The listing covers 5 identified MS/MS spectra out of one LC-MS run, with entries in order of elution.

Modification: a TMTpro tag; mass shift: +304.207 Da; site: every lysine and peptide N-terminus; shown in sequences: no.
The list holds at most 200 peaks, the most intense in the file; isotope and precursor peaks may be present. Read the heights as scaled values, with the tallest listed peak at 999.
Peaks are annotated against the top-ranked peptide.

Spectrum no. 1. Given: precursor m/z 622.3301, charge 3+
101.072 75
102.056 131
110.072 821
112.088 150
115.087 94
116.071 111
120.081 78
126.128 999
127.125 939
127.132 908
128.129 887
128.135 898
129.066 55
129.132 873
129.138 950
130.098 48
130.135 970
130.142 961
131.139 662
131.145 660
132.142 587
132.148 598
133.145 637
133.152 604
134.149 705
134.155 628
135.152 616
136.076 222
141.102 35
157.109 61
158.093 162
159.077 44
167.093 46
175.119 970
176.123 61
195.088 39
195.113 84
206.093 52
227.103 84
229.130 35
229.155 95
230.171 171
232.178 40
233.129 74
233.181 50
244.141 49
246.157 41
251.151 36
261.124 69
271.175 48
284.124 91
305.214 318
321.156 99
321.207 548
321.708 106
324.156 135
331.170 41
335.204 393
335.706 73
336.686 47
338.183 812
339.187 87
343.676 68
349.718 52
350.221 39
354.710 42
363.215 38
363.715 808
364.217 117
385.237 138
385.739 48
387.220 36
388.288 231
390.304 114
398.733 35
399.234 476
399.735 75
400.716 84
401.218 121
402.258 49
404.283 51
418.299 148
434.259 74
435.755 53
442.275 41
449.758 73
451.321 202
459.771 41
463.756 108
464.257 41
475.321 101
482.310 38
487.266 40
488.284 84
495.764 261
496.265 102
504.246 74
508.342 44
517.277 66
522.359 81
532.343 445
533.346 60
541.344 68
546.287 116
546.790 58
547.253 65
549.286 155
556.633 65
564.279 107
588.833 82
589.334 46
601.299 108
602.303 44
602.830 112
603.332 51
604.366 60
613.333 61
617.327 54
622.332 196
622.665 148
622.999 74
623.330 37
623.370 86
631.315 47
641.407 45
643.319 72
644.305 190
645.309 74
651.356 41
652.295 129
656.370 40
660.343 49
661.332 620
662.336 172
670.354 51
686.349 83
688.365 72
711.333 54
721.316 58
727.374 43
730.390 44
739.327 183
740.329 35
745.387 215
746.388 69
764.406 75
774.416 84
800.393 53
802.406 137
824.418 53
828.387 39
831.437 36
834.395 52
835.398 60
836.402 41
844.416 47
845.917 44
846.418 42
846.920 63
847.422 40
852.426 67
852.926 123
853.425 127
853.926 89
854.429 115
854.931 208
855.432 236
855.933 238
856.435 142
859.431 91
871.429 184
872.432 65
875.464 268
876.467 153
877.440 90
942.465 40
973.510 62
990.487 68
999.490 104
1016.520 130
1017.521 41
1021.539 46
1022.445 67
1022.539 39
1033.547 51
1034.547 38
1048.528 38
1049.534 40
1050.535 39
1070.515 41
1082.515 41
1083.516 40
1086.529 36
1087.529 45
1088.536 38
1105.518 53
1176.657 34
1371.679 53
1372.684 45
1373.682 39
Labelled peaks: 102.056 (imm(E)); 112.088 (imm(R-NH3)); 126.128 (tag reporter); 127.125 (tag reporter); 127.132 (tag reporter); 128.129 (tag reporter); 128.135 (tag reporter); 129.132 (tag reporter); 129.138 (tag reporter); 130.135 (tag reporter); 130.142 (tag reporter); 131.139 (tag reporter); 131.145 (tag reporter); 132.142 (tag reporter); 132.148 (tag reporter); 133.145 (tag reporter); 133.152 (tag reporter); 134.149 (tag reporter); 134.155 (tag reporter); 135.152 (tag reporter); 136.076 (imm(Y)); 157.109 (y(1)-H2O); 158.093 (y(1)-NH3); 175.119 (y(1)); 176.123 (y(1) 13C); 305.214 (whole tag); 321.156 (y(2)-NH3); 324.156 (int. PPE); 331.170 (y(5)++); 338.183 (y(2)); 339.187 (y(2) 13C); 390.304 (a(1)); 418.299 (b(1)); 475.321 (b(2)); 495.764 (b(6)++); 496.265 (b(6)++ 13C); 546.287 (b(7)++); 546.790 (b(7)++ 13C); 547.253 (y(4)-NH3); 564.279 (y(4)); 602.830 (b(8)++); 603.332 (b(8)++ 13C); 604.366 (b(3)); 622.332 (precursor+++); 622.665 (precursor+++ 13C); 622.999 (precursor+++ 13C2); 623.330 (precursor+++ 13C3); 631.315 (y(10)++); 643.319 (y(5)-H2O); 644.305 (y(5)-NH3); 645.309 (y(5)-NH3 13C); 651.356 (b(9)++); 661.332 (y(5)); 662.336 (y(5) 13C); 764.406 (b(11)++); 774.416 (y(6)); 875.464 (y(7)); 876.467 (y(7) 13C); 990.487 (y(8)); 1105.518 (y(9))
Top hit: LGERDDTIPPEYR - 99%
Mods: only the fixed ones
Formula: C75[13C]7H130N20[15N]2O27
Precursor mass error: +1.8 ppm
Intensity explained: 61%
Source protein: Calpastatin (Cast, P51125)
Organism: Mus musculus
Residues the ladder does not order: P10-E11

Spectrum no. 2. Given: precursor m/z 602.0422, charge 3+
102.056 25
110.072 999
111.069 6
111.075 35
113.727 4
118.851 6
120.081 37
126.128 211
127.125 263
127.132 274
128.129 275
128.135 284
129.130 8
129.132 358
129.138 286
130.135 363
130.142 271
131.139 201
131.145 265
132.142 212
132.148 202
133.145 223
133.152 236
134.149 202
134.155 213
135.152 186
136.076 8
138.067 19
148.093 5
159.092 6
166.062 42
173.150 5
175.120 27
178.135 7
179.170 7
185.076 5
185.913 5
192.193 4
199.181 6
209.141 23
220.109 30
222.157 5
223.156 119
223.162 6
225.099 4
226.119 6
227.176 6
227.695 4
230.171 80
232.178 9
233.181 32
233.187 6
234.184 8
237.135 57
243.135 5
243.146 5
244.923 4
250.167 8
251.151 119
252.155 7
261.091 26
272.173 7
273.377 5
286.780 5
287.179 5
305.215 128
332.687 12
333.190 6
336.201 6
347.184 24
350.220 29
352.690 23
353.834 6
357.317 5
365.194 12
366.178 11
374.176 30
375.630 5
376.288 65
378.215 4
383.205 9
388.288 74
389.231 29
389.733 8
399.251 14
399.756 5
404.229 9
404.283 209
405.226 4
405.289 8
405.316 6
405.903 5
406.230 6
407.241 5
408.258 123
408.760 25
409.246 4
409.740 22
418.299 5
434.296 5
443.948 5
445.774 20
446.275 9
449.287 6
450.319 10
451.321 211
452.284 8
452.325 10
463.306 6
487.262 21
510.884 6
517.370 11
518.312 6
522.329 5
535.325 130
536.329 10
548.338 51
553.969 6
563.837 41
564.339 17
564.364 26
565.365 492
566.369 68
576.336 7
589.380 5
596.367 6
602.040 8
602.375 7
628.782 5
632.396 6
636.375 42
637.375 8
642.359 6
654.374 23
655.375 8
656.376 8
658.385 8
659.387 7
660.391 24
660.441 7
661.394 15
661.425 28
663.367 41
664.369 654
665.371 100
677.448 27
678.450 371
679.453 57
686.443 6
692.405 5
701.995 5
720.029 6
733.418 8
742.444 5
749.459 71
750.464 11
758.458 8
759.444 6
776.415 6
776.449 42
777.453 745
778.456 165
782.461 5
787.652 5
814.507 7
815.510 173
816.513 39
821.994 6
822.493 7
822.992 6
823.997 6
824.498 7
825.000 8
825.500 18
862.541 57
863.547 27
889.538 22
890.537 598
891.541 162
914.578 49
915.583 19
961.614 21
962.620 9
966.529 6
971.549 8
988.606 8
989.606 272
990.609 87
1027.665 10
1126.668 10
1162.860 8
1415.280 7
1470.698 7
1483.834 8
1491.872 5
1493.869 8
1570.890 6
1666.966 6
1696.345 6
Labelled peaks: 102.056 (imm(E)); 110.072 (imm(H)); 111.075 (imm(H) 13C); 126.128 (tag reporter); 127.125 (tag reporter); 127.132 (tag reporter); 128.129 (tag reporter); 128.135 (tag reporter); 129.130 (tag reporter); 129.132 (tag reporter); 129.138 (tag reporter); 130.135 (tag reporter); 130.142 (tag reporter); 131.139 (tag reporter); 131.145 (tag reporter); 132.142 (tag reporter); 132.148 (tag reporter); 133.145 (tag reporter); 133.152 (tag reporter); 134.149 (tag reporter); 134.155 (tag reporter); 135.152 (tag reporter); 199.181 (int. LL-CO); 209.141 (int. VH-CO); 223.156 (int. HL-CO); 227.176 (int. LL); 237.135 (int. VH); 243.135 (int. EL); 251.151 (int. HL); 252.155 (int. HL 13C); 261.091 (int. ME); 305.215 (whole tag); 350.220 (int. LVH); 365.194 (int. HLN); 374.176 (int. MEL); 376.288 (a(1)); 404.283 (b(1)); 405.289 (b(1) 13C); 408.258 (y(4)++); 408.760 (y(4)++ 13C); 434.296 (y(1)-NH3); 451.321 (y(1)); 452.325 (y(1) 13C); 463.306 (int. LLVH); 487.262 (int. MELL); 535.325 (b(2)); 536.329 (b(2) 13C); 548.338 (y(2)-NH3); 563.837 (b(7)++); 564.339 (b(7)++ 13C); 565.365 (y(2)); 566.369 (y(2) 13C); 596.367 (precursor-NH3+++); 602.040 (precursor+++); 602.375 (precursor+++ 13C); 636.375 (a(3)); 637.375 (a(3) 13C); 660.441 (y(3)-H2O); 661.425 (y(3)-NH3); 664.369 (b(3)); 665.371 (b(3) 13C); 678.450 (y(3)); 679.453 (y(3) 13C); 692.405 (y(9)-NH3++); 749.459 (a(4)); 750.464 (a(4) 13C); 759.444 (b(4)-H2O); 777.453 (b(4)); 778.456 (b(4) 13C); 815.510 (y(4)); 816.513 (y(4) 13C); 862.541 (a(5)); 863.547 (a(5) 13C); 890.537 (b(5)); 891.541 (b(5) 13C); 914.578 (y(5)); 915.583 (y(5) 13C); 961.614 (a(6)); 962.620 (a(6) 13C); 989.606 (b(6)); 990.609 (b(6) 13C); 1027.665 (y(6)); 1126.668 (b(7))
Top hit: VMELLVHLNK - 99%
Mods: only the fixed ones
Formula: C70[13C]14H144N16[15N]4O20S
Precursor mass error: +6.1 ppm
Intensity explained: 90%
Source protein: Proteasome adapter and scaffold protein ECM29 (Ecpas, Q6PDI5)
Organism: Mus musculus
Residues the ladder does not order: none

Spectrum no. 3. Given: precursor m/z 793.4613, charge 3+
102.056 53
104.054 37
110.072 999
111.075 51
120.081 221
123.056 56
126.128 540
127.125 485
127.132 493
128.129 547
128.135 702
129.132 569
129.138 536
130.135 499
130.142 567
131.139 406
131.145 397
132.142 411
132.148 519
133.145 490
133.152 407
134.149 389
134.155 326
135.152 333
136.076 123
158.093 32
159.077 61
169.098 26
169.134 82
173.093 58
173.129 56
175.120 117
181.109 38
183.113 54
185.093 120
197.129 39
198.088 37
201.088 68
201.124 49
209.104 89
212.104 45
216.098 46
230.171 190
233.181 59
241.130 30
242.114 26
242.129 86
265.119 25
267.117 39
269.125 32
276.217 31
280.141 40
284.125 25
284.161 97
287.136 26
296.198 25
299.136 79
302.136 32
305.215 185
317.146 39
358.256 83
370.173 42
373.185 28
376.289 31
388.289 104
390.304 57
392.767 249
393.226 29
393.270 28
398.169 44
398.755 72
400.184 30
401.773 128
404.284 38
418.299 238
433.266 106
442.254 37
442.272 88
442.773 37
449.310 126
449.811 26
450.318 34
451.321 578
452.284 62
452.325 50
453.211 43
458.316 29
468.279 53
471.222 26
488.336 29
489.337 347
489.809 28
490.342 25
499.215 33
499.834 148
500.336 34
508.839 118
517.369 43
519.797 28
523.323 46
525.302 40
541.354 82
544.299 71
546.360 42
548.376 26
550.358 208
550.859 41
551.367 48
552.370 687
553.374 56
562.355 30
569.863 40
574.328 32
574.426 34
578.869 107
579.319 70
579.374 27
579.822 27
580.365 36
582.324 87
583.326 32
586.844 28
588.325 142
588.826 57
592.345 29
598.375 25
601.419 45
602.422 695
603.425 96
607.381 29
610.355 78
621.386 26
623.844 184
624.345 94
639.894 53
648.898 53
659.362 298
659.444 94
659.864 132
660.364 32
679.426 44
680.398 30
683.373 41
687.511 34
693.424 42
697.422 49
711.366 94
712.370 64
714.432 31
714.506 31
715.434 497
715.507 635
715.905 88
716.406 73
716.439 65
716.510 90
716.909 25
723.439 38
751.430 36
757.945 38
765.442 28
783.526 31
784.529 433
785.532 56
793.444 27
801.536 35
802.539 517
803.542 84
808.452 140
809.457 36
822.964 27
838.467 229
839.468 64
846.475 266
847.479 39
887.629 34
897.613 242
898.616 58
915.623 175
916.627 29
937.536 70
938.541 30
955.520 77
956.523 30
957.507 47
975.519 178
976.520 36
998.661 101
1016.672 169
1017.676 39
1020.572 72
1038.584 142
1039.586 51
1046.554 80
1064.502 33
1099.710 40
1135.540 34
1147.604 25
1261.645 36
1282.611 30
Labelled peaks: 102.056 (imm(E)); 104.054 (imm(M)); 126.128 (tag reporter); 127.125 (tag reporter); 127.132 (tag reporter); 128.129 (tag reporter); 128.135 (tag reporter); 129.132 (tag reporter); 129.138 (tag reporter); 130.135 (tag reporter); 130.142 (tag reporter); 131.139 (tag reporter); 131.145 (tag reporter); 132.142 (tag reporter); 132.148 (tag reporter); 133.145 (tag reporter); 133.152 (tag reporter); 134.149 (tag reporter); 134.155 (tag reporter); 135.152 (tag reporter); 136.076 (imm(Y)); 159.077 (int. TG); 173.093 (int. TA); 173.129 (int. LS-CO); 183.113 (int. LS-H2O); 198.088 (int. TGG-H2O); 201.088 (int. AE); 201.124 (int. LS); 216.098 (int. TGG); 265.119 (int. YT); 284.125 (int. TAE-H2O); 287.136 (int. GGTA); 302.136 (int. TAE); 305.215 (whole tag); 317.146 (int. TTGG); 390.304 (a(1)); 418.299 (b(1)); 451.321 (y(1)); 452.325 (y(1) 13C); 489.337 (b(2)); 490.342 (b(2) 13C); 552.370 (y(2)); 553.374 (y(2) 13C); 574.426 (a(3)); 602.422 (b(3)); 603.425 (b(3) 13C); 687.511 (a(4)); 697.422 (y(3)-H2O); 715.434 (y(3)); 715.507 (b(4)); 784.529 (b(5)-H2O); 785.532 (b(5)-H2O 13C); 802.539 (b(5)); 803.542 (b(5) 13C); 846.475 (y(4)); 847.479 (y(4) 13C); 887.629 (a(6)); 897.613 (b(6)-H2O); 898.616 (b(6)-H2O 13C); 915.623 (b(6)); 916.627 (b(6) 13C); 957.507 (y(5)-H2O); 975.519 (y(5)); 976.520 (y(5) 13C); 998.661 (b(7)-H2O); 1016.672 (b(7)); 1017.676 (b(7) 13C); 1046.554 (y(6)); 1099.710 (b(8)-H2O); 1147.604 (y(7)); 1261.645 (y(9))
Top hit: LALLSLTTGGTAEMYTK - 99%
Mods: only the fixed ones
Formula: C94[13C]14H182N20[15N]4O32S
Precursor mass error: +8.3 ppm
Intensity explained: 64%
Source protein: Ribosyldihydronicotinamide dehydrogenase [quinone] (Nqo2, Q9JI75)
Organism: Mus musculus
Residues the ladder does not order: none

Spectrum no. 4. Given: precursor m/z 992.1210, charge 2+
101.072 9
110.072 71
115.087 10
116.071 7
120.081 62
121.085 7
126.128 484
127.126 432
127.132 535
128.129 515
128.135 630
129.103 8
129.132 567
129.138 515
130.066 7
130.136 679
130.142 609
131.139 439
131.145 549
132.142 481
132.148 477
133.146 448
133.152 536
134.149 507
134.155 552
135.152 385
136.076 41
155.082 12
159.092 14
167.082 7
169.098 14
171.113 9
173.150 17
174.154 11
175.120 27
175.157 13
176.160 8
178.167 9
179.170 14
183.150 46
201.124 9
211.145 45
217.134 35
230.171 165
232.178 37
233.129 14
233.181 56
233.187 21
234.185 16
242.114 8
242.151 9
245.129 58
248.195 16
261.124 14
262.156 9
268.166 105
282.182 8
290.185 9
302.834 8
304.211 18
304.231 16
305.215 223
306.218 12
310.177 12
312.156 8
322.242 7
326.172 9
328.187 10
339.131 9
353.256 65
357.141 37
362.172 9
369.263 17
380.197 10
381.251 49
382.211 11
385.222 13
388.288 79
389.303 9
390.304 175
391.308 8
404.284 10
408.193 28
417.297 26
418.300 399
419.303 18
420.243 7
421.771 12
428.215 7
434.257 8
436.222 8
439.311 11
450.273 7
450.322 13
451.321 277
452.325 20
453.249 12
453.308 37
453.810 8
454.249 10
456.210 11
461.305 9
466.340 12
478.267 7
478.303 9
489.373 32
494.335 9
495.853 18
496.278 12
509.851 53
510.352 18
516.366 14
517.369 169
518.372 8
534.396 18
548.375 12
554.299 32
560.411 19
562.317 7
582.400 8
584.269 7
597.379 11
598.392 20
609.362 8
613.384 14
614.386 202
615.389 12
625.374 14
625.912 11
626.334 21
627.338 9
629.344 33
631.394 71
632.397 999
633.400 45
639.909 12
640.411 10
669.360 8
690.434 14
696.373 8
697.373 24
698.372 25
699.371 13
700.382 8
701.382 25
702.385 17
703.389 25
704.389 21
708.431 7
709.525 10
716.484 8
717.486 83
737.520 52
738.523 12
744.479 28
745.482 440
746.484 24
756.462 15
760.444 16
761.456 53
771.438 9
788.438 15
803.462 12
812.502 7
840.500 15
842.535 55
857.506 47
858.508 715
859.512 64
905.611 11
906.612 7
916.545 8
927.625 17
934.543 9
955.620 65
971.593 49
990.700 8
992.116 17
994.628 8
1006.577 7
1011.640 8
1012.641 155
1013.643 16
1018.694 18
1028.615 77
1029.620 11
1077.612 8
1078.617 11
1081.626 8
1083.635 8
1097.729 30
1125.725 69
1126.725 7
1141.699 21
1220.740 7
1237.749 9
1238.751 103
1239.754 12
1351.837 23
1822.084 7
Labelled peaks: 120.081 (imm(F)); 121.085 (imm(F) 13C); 126.128 (tag reporter); 127.126 (tag reporter); 127.132 (tag reporter); 128.129 (tag reporter); 128.135 (tag reporter); 129.132 (tag reporter); 129.138 (tag reporter); 130.136 (tag reporter); 130.142 (tag reporter); 131.139 (tag reporter); 131.145 (tag reporter); 132.142 (tag reporter); 132.148 (tag reporter); 133.146 (tag reporter); 133.152 (tag reporter); 134.149 (tag reporter); 134.155 (tag reporter); 135.152 (tag reporter); 136.076 (imm(Y)); 171.113 (int. LG); 183.150 (int. LP-CO); 211.145 (int. LP); 217.134 (int. PF-CO); 245.129 (int. PF); 268.166 (int. PLG); 305.215 (whole tag); 306.218 (whole tag 13C); 326.172 (int. DLP); 328.187 (int. VDL); 381.251 (int. LPLG); 390.304 (a(1)); 391.308 (a(1) 13C); 408.193 (int. PFY); 418.300 (b(1)); 419.303 (b(1) 13C); 451.321 (y(1)); 452.325 (y(1) 13C); 478.303 (int. PLGLP); 489.373 (a(2)); 517.369 (b(2)); 518.372 (b(2) 13C); 614.386 (y(2)); 615.389 (y(2) 13C); 625.374 (int. PLGLPF); 632.397 (b(3)); 633.400 (b(3) 13C); 717.486 (a(4)); 745.482 (b(4)); 746.484 (b(4) 13C); 761.456 (y(3)); 840.500 (y(4)-H2O); 842.535 (b(5)); 858.508 (y(4)); 859.512 (y(4) 13C); 927.625 (a(6)); 955.620 (b(6)); 971.593 (y(5)); 992.116 (precursor++); 994.628 (b(7)-H2O); 1012.641 (b(7)); 1013.643 (b(7) 13C); 1028.615 (y(6)); 1029.620 (y(6) 13C); 1097.729 (a(8)); 1125.725 (b(8)); 1126.725 (b(8) 13C); 1141.699 (y(7)); 1238.751 (y(8)); 1239.754 (y(8) 13C); 1351.837 (y(9))
Top hit: LVDLPLGLPFYK - 99%
Mods: only the fixed ones
Formula: C85[13C]14H157N15[15N]4O22
Precursor mass error: +8.7 ppm
Intensity explained: 87%
Source protein: E3 ubiquitin-protein ligase TRIP12 (Trip12, G5E870)
Organism: Mus musculus
Residues the ladder does not order: none

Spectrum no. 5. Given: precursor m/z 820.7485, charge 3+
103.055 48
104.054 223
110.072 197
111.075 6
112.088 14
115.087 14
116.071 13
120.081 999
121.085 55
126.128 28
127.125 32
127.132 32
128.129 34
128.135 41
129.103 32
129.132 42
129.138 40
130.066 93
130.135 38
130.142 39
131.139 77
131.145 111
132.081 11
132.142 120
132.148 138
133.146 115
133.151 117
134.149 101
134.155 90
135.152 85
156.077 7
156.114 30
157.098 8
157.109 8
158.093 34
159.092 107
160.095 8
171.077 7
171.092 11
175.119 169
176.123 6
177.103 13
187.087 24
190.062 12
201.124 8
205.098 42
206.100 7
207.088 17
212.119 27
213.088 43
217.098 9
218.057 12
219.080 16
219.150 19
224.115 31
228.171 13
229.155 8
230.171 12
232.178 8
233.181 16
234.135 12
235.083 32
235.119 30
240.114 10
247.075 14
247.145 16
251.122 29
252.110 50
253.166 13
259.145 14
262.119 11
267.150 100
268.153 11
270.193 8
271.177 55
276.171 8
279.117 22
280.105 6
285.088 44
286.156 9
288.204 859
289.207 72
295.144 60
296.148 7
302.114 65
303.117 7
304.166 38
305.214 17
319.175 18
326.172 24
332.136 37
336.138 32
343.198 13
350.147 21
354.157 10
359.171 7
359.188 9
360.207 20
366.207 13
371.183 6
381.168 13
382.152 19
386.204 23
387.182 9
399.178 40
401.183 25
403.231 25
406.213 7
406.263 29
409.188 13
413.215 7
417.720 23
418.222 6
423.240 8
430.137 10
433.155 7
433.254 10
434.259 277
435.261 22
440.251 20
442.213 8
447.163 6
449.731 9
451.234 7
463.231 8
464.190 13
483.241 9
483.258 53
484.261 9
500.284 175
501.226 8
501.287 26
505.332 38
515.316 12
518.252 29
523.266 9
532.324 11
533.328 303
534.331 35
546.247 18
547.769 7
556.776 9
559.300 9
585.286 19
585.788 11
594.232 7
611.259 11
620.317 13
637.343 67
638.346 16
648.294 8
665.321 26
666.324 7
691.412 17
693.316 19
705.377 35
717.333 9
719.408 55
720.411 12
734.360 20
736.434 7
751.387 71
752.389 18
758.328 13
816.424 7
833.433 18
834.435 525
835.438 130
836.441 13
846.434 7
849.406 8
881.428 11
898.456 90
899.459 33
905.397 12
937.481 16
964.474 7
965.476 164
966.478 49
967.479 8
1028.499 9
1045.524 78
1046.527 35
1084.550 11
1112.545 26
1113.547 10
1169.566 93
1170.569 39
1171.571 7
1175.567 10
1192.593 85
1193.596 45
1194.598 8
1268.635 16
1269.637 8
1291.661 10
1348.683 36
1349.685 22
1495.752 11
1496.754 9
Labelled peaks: 104.054 (imm(M)); 110.072 (imm(H)); 111.075 (imm(H) 13C); 112.088 (imm(R-NH3)); 120.081 (imm(F)); 121.085 (imm(F) 13C); 126.128 (tag reporter); 127.125 (tag reporter); 127.132 (tag reporter); 128.129 (tag reporter); 128.135 (tag reporter); 129.103 (int. GV-CO); 129.132 (tag reporter); 129.138 (tag reporter); 130.135 (tag reporter); 130.142 (tag reporter); 131.139 (tag reporter); 131.145 (tag reporter); 132.142 (tag reporter); 132.148 (tag reporter); 133.146 (tag reporter); 133.151 (tag reporter); 134.149 (tag reporter); 134.155 (tag reporter); 135.152 (tag reporter); 157.098 (int. GV); 157.109 (y(1)-H2O); 158.093 (y(1)-NH3); 159.092 (imm(W)); 160.095 (imm(W) 13C); 175.119 (y(1)); 176.123 (y(1) 13C); 177.103 (int. FG-CO); 205.098 (int. FG); 206.100 (int. FG 13C); 213.088 (int. PD); 219.080 (int. DM-CO); 219.150 (int. VF-CO); 224.115 (int. NH-CO); 235.119 (int. HP); 247.075 (int. DM); 247.145 (int. VF); 251.122 (int. MF-CO); 252.110 (int. NH); 262.119 (int. FN); 267.150 (int. FF-CO); 268.153 (int. FF-CO 13C); 270.193 (y(2)-H2O); 271.177 (y(2)-NH3); 279.117 (int. MF); 286.156 (int. VW); 288.204 (y(2)); 289.207 (y(2) 13C); 295.144 (int. FF); 296.148 (int. FF 13C); 302.114 (int. WD); 303.117 (int. WD 13C); 304.166 (int. FGV); 305.214 (whole tag); 319.175 (y(5)++); 326.172 (int. PDL); 336.138 (int. MFG); 350.147 (int. HPD); 386.204 (y(3)-NH3); 399.178 (int. FNH); 401.183 (int. VWD); 403.231 (y(3)); 406.263 (a(1)); 409.188 (int. FFN); 433.155 (int. WDM); 434.259 (b(1)); 435.261 (b(1) 13C); 442.213 (int. FFF); 449.731 (y(7)++); 451.234 (int. FGVF); 463.231 (int. HPDL); 464.190 (int. NHPD); 483.258 (y(4)-NH3); 484.261 (y(4)-NH3 13C); 500.284 (y(4)); 501.287 (y(4) 13C); 505.332 (a(2)); 515.316 (b(2)-H2O); 523.266 (y(8)++); 533.328 (b(2)); 534.331 (b(2) 13C); 546.247 (int. FFNH); 620.317 (y(5)-NH3); 637.343 (y(5)); 638.346 (y(5) 13C); 691.412 (a(3)); 719.408 (b(3)); 720.411 (b(3) 13C); 734.360 (y(6)-NH3); 751.387 (y(6)); 752.389 (y(6) 13C); 816.424 (b(4)-H2O); 834.435 (b(4)); 835.438 (b(4) 13C); 836.441 (b(4) 13C2); 881.428 (y(7)-NH3); 898.456 (y(7)); 899.459 (y(7) 13C); 937.481 (a(5)); 965.476 (b(5)); 966.478 (b(5) 13C); 967.479 (b(5) 13C2); 1028.499 (y(8)-NH3); 1045.524 (y(8)); 1046.527 (y(8) 13C); 1084.550 (a(6)); 1112.545 (b(6)); 1113.547 (b(6) 13C); 1169.566 (b(7)); 1170.569 (b(7) 13C); 1171.571 (b(7) 13C2); 1175.567 (y(9)-NH3); 1192.593 (y(9)); 1193.596 (y(9) 13C); 1194.598 (y(9) 13C2); 1268.635 (b(8)); 1269.637 (b(8) 13C); 1291.661 (y(10)); 1348.683 (y(11)); 1349.685 (y(11) 13C); 1495.752 (y(12)); 1496.754 (y(12) 13C)
Top hit: EVWDMFGVFFFNHPDLR - 99%
Mods: only the fixed ones
Formula: C112[13C]7H163N25[15N]2O28S
Precursor mass error: +7.3 ppm
Intensity explained: 88%
Source protein: NADH dehydrogenase [ubiquinone] iron-sulfur protein 3, mitochondrial (Ndufs3, Q9DCT2)
Organism: Mus musculus
Residues the ladder does not order: none

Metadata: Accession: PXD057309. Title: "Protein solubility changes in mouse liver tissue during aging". The sample was taken from Mus musculus. Liver fractions run on short gels, in-gel trypsin digestion, TMT 18-plex labelling, pooled, basic pH reverse-phase offline fractionation, nano C18 acidic LC-MS/MS (90 min) in data-dependent HCD mode. Conditions of this sample: run type: fraction series; material: liver; fraction: 22. Digestion enzyme: trypsin. These are HCD spectra acquired on Orbitrap Exploris 480.